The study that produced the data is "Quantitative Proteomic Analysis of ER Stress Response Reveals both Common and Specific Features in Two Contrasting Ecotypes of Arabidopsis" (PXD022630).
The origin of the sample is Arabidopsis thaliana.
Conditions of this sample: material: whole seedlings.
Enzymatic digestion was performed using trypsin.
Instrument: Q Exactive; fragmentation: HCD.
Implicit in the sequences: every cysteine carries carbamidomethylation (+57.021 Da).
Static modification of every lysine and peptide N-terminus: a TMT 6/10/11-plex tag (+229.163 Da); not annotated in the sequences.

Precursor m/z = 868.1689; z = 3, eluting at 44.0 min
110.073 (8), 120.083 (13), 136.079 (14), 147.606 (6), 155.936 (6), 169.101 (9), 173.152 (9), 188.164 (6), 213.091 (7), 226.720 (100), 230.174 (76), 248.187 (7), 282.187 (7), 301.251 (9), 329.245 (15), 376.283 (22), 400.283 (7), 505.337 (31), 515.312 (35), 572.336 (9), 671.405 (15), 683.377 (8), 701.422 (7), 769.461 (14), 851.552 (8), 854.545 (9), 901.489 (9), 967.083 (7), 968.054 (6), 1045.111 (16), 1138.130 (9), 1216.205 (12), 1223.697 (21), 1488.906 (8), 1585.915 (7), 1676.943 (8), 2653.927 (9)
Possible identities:
#1 VADGVTETISYLDKFEK, probability 99%
Modified residues: only the fixed ones; Molecular formula: C110[13C]12H195N22[15N]3O36; Precursor error: +13.0 ppm; Explained intensity: 38%; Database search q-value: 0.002; Neutral mass: 2601.485 Da; Order taken from the database: T6-E16
Ion assignments:
m/z 120.08: Imm-F
m/z 136.08: Imm-Y
m/z 230.17: intact tag
m/z 301.25: a1
m/z 329.25: b1
m/z 376.28: y1
m/z 400.28: b2
m/z 515.31: b3
m/z 572.34: b4
m/z 671.41: b5